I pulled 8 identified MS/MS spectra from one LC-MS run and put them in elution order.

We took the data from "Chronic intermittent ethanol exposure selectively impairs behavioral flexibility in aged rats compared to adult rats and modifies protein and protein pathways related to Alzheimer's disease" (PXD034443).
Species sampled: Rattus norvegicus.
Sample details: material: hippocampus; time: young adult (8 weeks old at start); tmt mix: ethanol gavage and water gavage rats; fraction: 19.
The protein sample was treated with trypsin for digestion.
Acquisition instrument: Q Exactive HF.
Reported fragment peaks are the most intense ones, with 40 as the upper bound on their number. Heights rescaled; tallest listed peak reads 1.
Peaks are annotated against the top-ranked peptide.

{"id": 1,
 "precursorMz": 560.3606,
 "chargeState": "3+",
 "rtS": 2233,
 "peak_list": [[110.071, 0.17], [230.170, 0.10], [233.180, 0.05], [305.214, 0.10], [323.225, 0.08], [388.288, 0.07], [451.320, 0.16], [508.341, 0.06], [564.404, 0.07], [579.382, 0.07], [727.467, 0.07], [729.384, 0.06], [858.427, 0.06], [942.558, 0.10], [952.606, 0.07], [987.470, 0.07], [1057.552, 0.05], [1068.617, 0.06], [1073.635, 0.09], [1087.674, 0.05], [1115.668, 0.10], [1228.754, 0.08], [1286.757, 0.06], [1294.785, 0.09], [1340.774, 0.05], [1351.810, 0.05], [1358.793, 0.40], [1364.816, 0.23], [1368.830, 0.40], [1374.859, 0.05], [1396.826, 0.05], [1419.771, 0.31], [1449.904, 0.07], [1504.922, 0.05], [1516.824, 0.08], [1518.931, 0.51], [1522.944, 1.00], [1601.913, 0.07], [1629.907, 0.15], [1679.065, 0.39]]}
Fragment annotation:
305.214,whole tag
451.320,y1
564.404,y2
942.558,y6
1087.674,a5
1115.668,b5
1228.754,b6
1679.065,precursor
Rank 1: [TMTpro]-K[TMTpro]SSFGIK[TMTpro]
Conf.: 90%
Not ruled out: none
Modified residues: a TMTpro tag on the N-terminus, a TMTpro tag on K1 and a TMTpro tag on K7; Calculated mass: 1678.0599 Da; Precursor mass error: +0.0 ppm; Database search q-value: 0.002; Stretches of unproven order: S2-G5

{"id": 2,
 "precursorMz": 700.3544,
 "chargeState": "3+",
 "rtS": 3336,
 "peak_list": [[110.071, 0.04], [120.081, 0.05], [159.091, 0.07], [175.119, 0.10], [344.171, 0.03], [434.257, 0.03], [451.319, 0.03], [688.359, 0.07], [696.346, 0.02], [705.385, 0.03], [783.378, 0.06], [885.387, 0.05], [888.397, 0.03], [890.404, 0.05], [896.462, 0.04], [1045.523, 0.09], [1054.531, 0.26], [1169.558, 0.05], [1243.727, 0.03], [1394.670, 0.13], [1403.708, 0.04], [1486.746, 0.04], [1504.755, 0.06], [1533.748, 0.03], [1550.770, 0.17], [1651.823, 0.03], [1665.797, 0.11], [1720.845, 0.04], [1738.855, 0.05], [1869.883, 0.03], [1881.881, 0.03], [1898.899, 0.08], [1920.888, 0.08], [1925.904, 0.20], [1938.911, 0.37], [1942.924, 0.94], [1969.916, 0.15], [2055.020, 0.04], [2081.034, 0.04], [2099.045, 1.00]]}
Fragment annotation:
120.081,imm F
159.091,imm W
175.119,y1
344.171,y2-NH3
434.257,b1
688.359,b3-NH3
696.346,y5
705.385,b3
783.378,y6
896.462,y7
1045.523,b6
1054.531,y9
1169.558,y10
1394.670,y12
1403.708,b10
1486.746,b11-H2O
1504.755,b11
1533.748,y13-NH3
1550.770,y13
1651.823,b12
1665.797,y14
1720.845,b13-H2O
1738.855,b13
2099.045,precursor
Rank 1: [TMTpro]-EDRPQDGTLSTFSWR
Conf.: 99%
Not ruled out: none
Modified residues: a TMTpro tag on the N-terminus; Calculated mass: 2098.0404 Da; Precursor mass error: +0.5 ppm; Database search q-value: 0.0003; Stretches of unproven order: P4-Q5, G7-T8

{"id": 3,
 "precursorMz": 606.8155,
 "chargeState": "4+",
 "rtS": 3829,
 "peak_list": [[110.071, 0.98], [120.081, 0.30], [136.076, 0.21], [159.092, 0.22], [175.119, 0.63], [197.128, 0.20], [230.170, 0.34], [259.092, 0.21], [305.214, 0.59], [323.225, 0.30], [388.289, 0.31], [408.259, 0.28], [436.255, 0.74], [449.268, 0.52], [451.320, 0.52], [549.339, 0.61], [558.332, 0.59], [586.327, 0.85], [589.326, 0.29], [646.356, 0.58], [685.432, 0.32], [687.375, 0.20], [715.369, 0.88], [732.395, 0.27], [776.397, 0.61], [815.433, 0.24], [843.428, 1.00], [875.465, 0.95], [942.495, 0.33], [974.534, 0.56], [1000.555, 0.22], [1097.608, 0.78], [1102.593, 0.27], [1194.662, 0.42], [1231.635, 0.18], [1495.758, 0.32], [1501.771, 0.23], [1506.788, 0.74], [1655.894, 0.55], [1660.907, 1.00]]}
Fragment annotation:
110.071,imm H
305.214,whole tag
451.320,y1
589.326,y8-NH3++
646.356,y9++
685.432,y3
1000.555,y6
1097.608,y7
1194.662,y8
Rank 1: [Acetyl]-SSDTSQAVITTPPPPSMPHK[TMTpro]
Conf.: 90%
Not ruled out: none
Modified residues: acetylation on the N-terminus and a TMTpro tag on K20; Calculated mass: 2423.2327 Da; Precursor mass error: +0.1 ppm; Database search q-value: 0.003; Stretches of unproven order: S1-T11, P15-M17, P18-H19

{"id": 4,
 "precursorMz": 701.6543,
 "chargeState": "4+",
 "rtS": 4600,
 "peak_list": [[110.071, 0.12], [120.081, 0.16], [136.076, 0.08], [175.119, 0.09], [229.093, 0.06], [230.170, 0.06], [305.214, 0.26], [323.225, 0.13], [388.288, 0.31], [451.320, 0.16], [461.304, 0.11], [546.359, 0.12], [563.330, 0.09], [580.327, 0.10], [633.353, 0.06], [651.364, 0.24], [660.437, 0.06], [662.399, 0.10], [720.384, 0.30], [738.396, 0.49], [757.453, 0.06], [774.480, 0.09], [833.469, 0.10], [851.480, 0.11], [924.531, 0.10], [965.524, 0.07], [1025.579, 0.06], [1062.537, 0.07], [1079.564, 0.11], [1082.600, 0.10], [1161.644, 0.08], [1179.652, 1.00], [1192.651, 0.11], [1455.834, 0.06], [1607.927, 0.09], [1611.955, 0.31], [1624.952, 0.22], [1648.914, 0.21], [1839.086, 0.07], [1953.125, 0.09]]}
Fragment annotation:
120.081,imm F
136.076,imm Y
175.119,y1
229.093,int NN
305.214,whole tag
563.330,y4
580.327,b3
633.353,b4-H2O
651.364,b4
660.437,int NLK[TMTpro]
662.399,y5
720.384,b5-H2O
738.396,b5
774.480,int NNLK[TMTpro]
833.469,b6-H2O
851.480,b6
924.531,y7
965.524,b7
1025.579,y8
1062.537,b8-NH3
1079.564,b8
1082.600,y9
1161.644,y10-H2O
1179.652,y10
1192.651,b9
1607.927,b10-NH3
1611.955,y11
1624.952,b10
1839.086,y13
1953.125,y14
Rank 1: [TMTpro]-STSASINNLK[TMTpro]PGTVYVFQIR
Conf.: 99%
Not ruled out: none
Modified residues: a TMTpro tag on the N-terminus and a TMTpro tag on K10; Calculated mass: 2802.5889 Da; Precursor mass error: -0.3 ppm; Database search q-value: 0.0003; Stretches of unproven order: S1-S3, V14-Y15, F17-I19

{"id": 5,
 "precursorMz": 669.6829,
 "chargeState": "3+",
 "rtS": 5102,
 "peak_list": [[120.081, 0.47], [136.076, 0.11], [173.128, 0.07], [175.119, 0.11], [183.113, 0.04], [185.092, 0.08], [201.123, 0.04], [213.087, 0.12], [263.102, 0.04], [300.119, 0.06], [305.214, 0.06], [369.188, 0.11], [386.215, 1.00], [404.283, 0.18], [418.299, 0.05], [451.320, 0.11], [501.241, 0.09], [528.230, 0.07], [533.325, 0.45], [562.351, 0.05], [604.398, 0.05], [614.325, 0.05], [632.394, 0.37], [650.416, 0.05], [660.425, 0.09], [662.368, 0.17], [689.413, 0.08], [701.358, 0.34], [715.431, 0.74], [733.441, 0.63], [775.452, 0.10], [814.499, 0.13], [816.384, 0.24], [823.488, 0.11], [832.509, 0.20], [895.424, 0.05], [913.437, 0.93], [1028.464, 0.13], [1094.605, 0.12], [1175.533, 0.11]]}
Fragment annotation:
120.081,imm F
173.128,int VT-CO
175.119,y1
183.113,int VT-H2O
185.092,int DP-CO
201.123,int VT
213.087,int DP
263.102,int FD
300.119,int PDS
305.214,whole tag
369.188,y3-NH3
386.215,y3
404.283,b1
501.241,y4
528.230,int PDSLD
533.325,b2
604.398,a3
614.325,y5
632.394,b3
701.358,y6
715.431,b4-H2O
733.441,b4
814.499,b5-H2O
816.384,y7
832.509,b5
895.424,y8-H2O
913.437,y8
1028.464,y9
1094.605,b7
1175.533,y10
Rank 1: [TMTpro]-VEVTVFDPDSLDPNR
Conf.: 99%
Not ruled out: none
Modified residues: a TMTpro tag on the N-terminus; Calculated mass: 2006.0281 Da; Precursor mass error: -0.6 ppm; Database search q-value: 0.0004; Stretches of unproven order: P13-N14

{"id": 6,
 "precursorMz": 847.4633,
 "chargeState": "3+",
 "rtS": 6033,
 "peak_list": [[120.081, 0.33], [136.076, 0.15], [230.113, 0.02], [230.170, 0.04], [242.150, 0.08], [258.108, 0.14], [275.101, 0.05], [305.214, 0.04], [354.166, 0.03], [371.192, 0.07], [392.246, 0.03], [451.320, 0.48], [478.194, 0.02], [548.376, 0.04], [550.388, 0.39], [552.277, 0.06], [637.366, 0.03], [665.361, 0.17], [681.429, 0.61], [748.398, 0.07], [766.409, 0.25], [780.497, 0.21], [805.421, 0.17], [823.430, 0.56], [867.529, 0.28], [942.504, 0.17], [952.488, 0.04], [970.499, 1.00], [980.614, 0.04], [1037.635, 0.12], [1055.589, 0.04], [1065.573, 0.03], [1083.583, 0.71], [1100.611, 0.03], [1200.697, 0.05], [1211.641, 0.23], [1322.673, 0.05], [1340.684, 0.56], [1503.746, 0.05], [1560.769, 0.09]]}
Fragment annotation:
120.081,imm F
136.076,imm Y
230.113,int QE-CO
242.150,int LQ
258.108,int QE
305.214,whole tag
371.192,int LQE
392.246,b1
451.320,y1
478.194,int QEYG
550.388,y2
552.277,b2
637.366,a3
665.361,b3
681.429,y3
748.398,b4-H2O
766.409,b4
780.497,y4
805.421,b5-H2O
823.430,b5
867.529,y5
942.504,a6
952.488,b6-H2O
970.499,b6
980.614,y6
1037.635,y7
1055.589,a7
1065.573,b7-H2O
1083.583,b7
1200.697,y8
1211.641,b8
1322.673,b9-H2O
1340.684,b9
1503.746,b10
1560.769,b11
Rank 1: [TMTpro]-SC[Carbamidomethyl]LTGFLQEYGLSVMVK[TMTpro]
Conf.: 99%
Not ruled out: none
Modified residues: a TMTpro tag on the N-terminus, carbamidomethylation on C2 and a TMTpro tag on K17; Calculated mass: 2539.3675 Da; Precursor mass error: +0.2 ppm; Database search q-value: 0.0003; Stretches of unproven order: none

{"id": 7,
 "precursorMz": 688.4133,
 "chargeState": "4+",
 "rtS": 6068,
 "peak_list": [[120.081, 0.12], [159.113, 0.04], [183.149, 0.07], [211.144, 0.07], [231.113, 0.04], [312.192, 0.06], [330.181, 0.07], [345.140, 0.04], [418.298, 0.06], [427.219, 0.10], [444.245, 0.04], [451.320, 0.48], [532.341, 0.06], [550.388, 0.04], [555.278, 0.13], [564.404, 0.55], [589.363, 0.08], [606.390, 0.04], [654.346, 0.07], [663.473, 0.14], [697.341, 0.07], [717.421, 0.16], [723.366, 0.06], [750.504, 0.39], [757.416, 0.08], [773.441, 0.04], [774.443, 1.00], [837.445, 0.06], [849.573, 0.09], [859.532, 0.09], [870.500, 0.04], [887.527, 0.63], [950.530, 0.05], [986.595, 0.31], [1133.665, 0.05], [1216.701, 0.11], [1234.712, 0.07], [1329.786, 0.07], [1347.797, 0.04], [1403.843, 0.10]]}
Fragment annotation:
120.081,imm F
183.149,int LP-CO
211.144,int LP
312.192,int TLP
345.140,int TDQ
418.298,b1
427.219,int PLTD
451.320,y1
532.341,b2
555.278,int PLTDQ
564.404,y2
589.363,b3
654.346,int PLTDQV
663.473,y3
717.421,b4
750.504,y4
757.416,b5-NH3
774.443,b5
849.573,y5
859.532,a6
870.500,b6-NH3
887.527,b6
986.595,b7
1133.665,b8
1216.701,b9-H2O
1234.712,b9
1329.786,b10-H2O
1347.797,b10
1403.843,y10
Rank 1: [TMTpro]-LNGQGLVFTLPLTDQVSVIK[TMTpro]
Conf.: 99%
Not ruled out: none
Modified residues: a TMTpro tag on the N-terminus and a TMTpro tag on K20; Calculated mass: 2749.6239 Da; Precursor mass error: +0.1 ppm; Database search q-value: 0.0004; Stretches of unproven order: P11-Q15

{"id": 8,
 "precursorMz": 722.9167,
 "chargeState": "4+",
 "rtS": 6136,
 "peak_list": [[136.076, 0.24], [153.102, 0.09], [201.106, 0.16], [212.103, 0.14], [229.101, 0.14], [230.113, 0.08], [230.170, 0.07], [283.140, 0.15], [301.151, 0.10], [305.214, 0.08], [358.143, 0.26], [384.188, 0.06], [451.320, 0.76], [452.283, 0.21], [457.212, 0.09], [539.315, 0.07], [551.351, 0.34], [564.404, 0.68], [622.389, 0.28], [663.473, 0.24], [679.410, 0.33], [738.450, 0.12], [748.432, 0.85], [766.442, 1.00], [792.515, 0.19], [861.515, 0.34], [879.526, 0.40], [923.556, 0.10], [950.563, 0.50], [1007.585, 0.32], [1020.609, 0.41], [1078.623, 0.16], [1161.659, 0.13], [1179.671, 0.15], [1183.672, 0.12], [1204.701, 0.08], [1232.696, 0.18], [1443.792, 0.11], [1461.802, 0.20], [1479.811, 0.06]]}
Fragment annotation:
136.076,imm Y
201.106,int PM-CO
212.103,int QT-H2O
229.101,int PM
230.113,int QT
283.140,int TAQ-H2O
301.151,int TAQ
305.214,whole tag
358.143,int PME
451.320,y1
452.283,b1
457.212,int PMEV
551.351,b2
564.404,y2
622.389,b3
663.473,y3
679.410,b4
738.450,a5
748.432,b5-H2O
766.442,b5
792.515,y4
861.515,b6-H2O
879.526,b6
923.556,y5
950.563,b7
1007.585,b8
1020.609,y6
1078.623,b9
1161.659,b10-H2O
1179.671,b10
1183.672,y7
1232.696,b11-H2O
1461.802,b13-H2O
1479.811,b13
Rank 1: [TMTpro]-FVAGSLAGATAQTIIYPMEVLK[TMTpro]
Conf.: 99%
Not ruled out: none
Modified residues: a TMTpro tag on the N-terminus and a TMTpro tag on K22; Calculated mass: 2887.6378 Da; Precursor mass error: -0.0 ppm; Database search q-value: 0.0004; Stretches of unproven order: A11-T13